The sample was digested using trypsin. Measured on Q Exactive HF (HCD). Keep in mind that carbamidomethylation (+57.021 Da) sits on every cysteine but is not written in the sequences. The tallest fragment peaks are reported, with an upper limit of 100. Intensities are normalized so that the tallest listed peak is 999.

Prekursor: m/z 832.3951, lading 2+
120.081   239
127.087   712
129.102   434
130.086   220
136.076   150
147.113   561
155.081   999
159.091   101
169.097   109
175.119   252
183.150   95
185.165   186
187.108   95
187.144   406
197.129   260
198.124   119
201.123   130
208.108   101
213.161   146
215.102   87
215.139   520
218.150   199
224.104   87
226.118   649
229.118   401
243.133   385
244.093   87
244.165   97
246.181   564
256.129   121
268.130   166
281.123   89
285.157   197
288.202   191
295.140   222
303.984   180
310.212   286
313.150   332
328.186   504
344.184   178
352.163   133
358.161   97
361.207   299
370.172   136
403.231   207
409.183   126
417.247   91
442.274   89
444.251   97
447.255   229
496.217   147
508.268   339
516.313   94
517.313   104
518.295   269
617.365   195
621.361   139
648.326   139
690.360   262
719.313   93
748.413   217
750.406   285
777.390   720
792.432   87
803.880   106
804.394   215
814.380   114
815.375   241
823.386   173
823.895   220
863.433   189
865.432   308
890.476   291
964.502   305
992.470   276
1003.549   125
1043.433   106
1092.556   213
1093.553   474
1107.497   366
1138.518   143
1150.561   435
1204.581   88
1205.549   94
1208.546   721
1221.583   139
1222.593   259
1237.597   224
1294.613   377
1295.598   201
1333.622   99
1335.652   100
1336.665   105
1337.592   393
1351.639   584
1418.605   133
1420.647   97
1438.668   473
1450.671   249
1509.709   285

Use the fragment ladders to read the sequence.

The precursor at m/z 832.3951, charge 2+, has a neutral mass of 1662.776 Da.

y series | from C-terminus | start H2O + H+ (19.018):
y1 147.113: +128.095 = K
y2 246.181: +99.068 = V
y3 361.207: +115.026 = D
y5 621.361: +260.154 = maybe F + L/I; order not shown
y6 750.406: +129.045 = E
y7 865.432: +115.026 = D
y8 964.502: +99.070 = V
y9 1093.553: +129.051 = E
y10 1150.561: +57.008 = G
y11 1237.597: +87.036 = S
y12 1294.613: +57.016 = G
y13 1351.639: +57.026 = G
y14 1438.668: +87.029 = S
y15 1509.709: +71.041 = A
Going from the last y ion to the whole peptide (MH+): 154.07 = maybe G + P; order not shown

b ions in order from the N-terminus, measured from a proton (1.007):
b2 155.081: +154.074 = maybe G + P; order not shown
b3 226.118: +71.037 = A
b4 313.150: +87.032 = S
b5 370.172: +57.022 = G
b? 1043.433: +673.261 = a gap that this step does not resolve
b? 1418.605: +375.172 = a gap that this step does not resolve
Final b -> MH+ less water: 227.17 = maybe K + V; order not shown

So far the sequence reads (154.074 Da)ASGGSGEVDE(260.154 Da)DVK, with masses in place of the unread parts.

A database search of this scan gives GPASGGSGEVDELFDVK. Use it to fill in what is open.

154.074 Da is GP, whose residues add up to 154.074.
260.154 Da is LF, whose residues add up to 260.152.
The peptide's calculated mass is 1662.774 Da.

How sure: confident, 99%
Matched peaks: 120.081 [immonium F] | 127.087 [a2] | 129.102 [y1-H2O] | 130.086 [y1-NH3] | 147.113 [y1] | 155.081 [b2] | 169.097 [internal PA] | 187.108 [internal VD-CO] | 198.124 [a3] | 201.123 [internal EV-CO] | 208.108 [b3-H2O] | 215.102 [internal VD] | 215.139 [internal EL-CO] | 226.118 [b3] | 229.118 [internal EV] | 243.133 [internal EL] | 246.181 [y2] | 256.129 [internal PAS] | 285.157 [a4] | 295.140 [b4-H2O] | 313.150 [b4] | 344.184 [y3-NH3] | 352.163 [b5-H2O] | 358.161 [internal DEL] | 361.207 [y3] | 370.172 [b5] | 409.183 [b6-H2O] | 496.217 [b7-H2O] | 621.361 [y5] | 750.406 [y6] | 803.880 [y16++] | 823.386 [parent-H2O++] | 823.895 [parent-H2O++ isotope] | 865.432 [y7] | 964.502 [y8] | 1043.433 [b12] | 1093.553 [y9] | 1150.561 [y10] | 1237.597 [y11] | 1294.613 [y12] | 1333.622 [y13-H2O] | 1351.639 [y13] | 1418.605 [b15] | 1420.647 [y14-H2O] | 1438.668 [y14] | 1509.709 [y15]